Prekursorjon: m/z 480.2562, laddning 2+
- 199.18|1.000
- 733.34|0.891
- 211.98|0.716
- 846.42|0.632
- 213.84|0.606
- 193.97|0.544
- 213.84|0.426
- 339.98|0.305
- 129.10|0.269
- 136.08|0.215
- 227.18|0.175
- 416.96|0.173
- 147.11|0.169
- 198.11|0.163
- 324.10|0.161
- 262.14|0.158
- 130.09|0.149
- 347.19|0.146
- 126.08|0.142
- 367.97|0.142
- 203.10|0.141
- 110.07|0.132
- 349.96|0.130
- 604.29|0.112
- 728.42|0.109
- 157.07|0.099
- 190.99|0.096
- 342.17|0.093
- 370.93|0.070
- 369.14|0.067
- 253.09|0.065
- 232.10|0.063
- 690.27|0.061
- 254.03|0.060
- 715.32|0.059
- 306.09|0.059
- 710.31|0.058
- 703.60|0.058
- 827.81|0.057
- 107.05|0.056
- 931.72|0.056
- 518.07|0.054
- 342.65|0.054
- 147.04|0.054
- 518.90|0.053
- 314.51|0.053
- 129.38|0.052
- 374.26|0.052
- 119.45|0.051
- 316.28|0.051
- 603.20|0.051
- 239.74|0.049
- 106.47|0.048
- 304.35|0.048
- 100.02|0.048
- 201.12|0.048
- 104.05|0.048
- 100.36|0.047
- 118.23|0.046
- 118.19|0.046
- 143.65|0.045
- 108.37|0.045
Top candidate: ILEEQAEK
Assignment confidence: 99%
Mods: none | Molecular formula: C41H70N10O16 | Calculated mass: 958.4971 Da | Precursor mass error: +0.8 ppm | Explained intensity: 36% | Bond coverage: 5 of 7 | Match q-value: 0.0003 | Protein: Antiviral protein (ski2, P74686) | Location: 601-608 | Protein's organism: Synechocystis sp.
Identified fragments: 129.10 (y1-H2O), 130.09 (y1-NH3), 147.11 (y1), 199.18 (a2), 227.18 (b2), 347.19 (y3), 604.29 (y5), 715.32 (y6-H2O), 733.34 (y6), 846.42 (y7)

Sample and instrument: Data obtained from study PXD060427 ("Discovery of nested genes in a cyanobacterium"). The biological material was derived from Synechocystis sp. PCC 6803. Experimental condition: strain: PCC 6803 wild type; material: cells; genotype: wild type carrying rhamnose-inducible FLAG-tagged protein plasmid; medium: CD medium, high-density cultivation; time: 24 h after rhamnose induction; extract: anti-FLAG co-immunoprecipitation eluate. The protease used was trypsin. The instrument was Q Exactive HF. Where isotope peaks gave a fragment's charge, it was converted to its singly charged m/z.